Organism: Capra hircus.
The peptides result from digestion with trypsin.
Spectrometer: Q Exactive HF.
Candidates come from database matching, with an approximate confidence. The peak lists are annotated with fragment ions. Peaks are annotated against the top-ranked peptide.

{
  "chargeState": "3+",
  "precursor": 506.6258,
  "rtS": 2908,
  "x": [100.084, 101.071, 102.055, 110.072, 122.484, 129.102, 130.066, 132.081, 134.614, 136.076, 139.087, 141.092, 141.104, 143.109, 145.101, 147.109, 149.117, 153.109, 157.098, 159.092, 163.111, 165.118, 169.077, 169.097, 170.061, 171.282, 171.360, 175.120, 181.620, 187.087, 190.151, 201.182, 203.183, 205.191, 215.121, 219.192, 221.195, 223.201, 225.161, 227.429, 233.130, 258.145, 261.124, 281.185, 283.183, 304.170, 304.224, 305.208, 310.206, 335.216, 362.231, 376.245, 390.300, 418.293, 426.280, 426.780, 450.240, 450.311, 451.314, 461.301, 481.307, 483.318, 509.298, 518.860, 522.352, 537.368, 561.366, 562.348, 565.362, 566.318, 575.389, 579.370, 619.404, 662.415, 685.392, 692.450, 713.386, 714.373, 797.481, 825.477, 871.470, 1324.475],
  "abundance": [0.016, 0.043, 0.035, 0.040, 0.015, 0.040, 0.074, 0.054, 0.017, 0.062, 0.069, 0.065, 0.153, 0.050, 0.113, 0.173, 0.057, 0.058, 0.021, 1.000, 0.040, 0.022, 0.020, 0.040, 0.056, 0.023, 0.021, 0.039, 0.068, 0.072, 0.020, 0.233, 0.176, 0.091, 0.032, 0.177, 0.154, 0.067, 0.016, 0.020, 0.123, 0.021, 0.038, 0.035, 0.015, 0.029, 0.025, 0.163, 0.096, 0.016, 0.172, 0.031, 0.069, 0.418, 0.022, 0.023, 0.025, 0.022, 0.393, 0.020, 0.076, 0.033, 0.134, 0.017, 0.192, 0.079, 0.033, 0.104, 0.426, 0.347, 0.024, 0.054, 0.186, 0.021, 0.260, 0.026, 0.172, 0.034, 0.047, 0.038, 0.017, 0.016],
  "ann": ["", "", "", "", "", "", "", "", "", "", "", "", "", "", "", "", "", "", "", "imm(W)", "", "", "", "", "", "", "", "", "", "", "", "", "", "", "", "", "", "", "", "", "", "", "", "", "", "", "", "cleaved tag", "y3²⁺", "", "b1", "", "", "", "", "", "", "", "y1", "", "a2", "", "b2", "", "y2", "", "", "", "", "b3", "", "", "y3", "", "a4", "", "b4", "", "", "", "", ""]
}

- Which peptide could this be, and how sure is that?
  1. (itraq8)-GFGFWPAK(itraq8) 99%

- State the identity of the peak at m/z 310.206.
  The peak at m/z 310.206 belongs to y3²⁺, i.e. the last 3 residues (PAK), charge 2+.

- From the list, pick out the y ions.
  y1, y2 and y3.

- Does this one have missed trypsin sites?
  Count: 0.

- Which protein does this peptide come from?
  Zinc finger MYND domain-containing protein 11 (ZMYND11, A0A452G0I0), residues 305 to 312; number of other genes with the same peptide: 1.